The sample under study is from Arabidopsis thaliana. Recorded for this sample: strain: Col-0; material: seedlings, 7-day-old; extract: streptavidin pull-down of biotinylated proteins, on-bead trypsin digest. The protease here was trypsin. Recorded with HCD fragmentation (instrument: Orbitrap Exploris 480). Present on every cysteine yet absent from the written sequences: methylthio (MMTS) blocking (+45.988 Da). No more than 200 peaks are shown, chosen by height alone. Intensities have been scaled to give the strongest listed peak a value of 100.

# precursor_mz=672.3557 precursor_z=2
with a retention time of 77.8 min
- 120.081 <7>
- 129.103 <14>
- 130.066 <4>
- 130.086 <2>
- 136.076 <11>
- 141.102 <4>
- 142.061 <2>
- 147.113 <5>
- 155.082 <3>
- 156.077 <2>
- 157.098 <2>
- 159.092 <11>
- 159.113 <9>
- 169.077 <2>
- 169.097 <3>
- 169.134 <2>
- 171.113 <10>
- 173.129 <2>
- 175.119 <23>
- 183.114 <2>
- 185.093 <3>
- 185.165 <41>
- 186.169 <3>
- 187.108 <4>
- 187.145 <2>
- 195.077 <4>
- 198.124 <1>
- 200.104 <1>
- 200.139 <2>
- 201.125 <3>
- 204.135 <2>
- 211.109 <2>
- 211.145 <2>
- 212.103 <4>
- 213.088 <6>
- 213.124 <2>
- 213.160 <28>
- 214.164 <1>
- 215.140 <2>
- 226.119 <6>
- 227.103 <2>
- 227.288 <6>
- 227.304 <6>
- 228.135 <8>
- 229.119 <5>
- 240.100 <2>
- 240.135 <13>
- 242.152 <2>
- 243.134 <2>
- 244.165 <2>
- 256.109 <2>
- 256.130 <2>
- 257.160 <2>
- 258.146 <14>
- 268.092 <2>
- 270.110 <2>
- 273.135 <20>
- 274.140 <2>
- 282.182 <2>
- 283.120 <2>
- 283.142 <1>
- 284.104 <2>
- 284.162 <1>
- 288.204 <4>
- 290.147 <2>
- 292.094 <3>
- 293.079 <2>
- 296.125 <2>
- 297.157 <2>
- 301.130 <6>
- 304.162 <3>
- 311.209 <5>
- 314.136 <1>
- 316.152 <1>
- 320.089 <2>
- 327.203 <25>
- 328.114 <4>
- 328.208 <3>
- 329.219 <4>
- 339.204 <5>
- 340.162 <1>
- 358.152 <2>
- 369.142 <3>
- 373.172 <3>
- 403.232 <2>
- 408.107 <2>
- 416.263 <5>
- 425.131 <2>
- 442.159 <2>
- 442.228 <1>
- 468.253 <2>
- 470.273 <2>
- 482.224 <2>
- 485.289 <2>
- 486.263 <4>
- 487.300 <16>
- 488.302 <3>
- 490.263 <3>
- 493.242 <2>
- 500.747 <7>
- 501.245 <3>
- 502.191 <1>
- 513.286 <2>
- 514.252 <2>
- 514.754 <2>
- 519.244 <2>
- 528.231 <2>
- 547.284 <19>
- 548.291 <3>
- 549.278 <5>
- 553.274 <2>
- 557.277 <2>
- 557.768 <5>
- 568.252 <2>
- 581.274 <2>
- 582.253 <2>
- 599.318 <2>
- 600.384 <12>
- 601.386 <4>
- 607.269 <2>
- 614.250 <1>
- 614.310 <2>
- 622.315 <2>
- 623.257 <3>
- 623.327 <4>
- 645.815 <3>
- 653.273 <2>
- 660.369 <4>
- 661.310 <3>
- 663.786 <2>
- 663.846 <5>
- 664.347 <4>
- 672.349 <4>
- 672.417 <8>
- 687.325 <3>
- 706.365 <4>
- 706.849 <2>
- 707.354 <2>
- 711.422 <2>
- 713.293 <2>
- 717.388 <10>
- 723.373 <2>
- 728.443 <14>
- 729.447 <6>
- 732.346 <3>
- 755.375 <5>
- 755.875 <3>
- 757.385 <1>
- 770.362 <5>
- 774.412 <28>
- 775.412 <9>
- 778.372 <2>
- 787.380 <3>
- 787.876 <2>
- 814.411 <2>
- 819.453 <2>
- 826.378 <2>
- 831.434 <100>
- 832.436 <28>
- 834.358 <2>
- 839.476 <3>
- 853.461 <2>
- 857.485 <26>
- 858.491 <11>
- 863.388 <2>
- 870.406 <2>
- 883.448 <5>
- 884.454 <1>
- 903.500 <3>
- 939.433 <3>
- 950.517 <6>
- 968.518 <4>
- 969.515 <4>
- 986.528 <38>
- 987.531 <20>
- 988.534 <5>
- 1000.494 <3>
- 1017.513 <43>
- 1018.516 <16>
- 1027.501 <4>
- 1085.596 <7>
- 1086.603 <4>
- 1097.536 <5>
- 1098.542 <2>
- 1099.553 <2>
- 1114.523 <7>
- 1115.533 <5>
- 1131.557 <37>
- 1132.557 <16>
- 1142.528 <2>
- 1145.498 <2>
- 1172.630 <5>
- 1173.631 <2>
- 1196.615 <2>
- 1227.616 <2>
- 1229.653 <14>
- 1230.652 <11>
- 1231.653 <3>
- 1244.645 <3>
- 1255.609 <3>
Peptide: VLNWGGGLGSVER, 99%
Mods: none
Elemental formula: C59H94N18O18
Mass error: -1.9 ppm
Bond coverage: 12 of 12
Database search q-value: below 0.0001
Measured neutral mass: 1342.697 Da
Residues the ladder does not order: none
Matched peaks:
159.092,imm W
159.113,internal SV-CO
169.097,internal SV-H2O
171.113,internal GL
175.119,y1
185.165,a2
186.169,a2 isotope
187.108,internal SV
200.139,internal LN-CO
201.125,internal VE-CO
211.109,internal VE-H2O
213.160,b2
214.164,b2 isotope
228.135,internal LN
229.119,internal VE
240.135,internal LGS-H2O
258.146,internal LGS
273.135,internal NW-CO
274.140,internal NW-CO isotope
301.130,internal NW
304.162,y2
316.152,internal SVE
327.203,b3
328.208,b3 isotope
358.152,internal NWG
373.172,internal GSVE
403.232,y3
485.289,a4
490.263,y4
500.747,y10-NH3++
501.245,y10-NH3++ isotope
513.286,b4
547.284,y5
548.291,y5 isotope
553.274,b5-NH3
557.277,y11-H2O++
557.768,y11-NH3++
614.310,y12-NH3++
660.369,y6
663.846,precursor-NH3++
664.347,precursor-NH3++ isotope
717.388,y7
757.385,y8-NH3
774.412,y8
775.412,y8 isotope
814.411,y9-NH3
831.434,y9
832.436,y9 isotope
1000.494,y10-NH3
1017.513,y10
1018.516,y10 isotope
1114.523,y11-NH3
1115.533,y11-NH3 isotope
1131.557,y11
1132.557,y11 isotope
1227.616,y12-NH3
1244.645,y12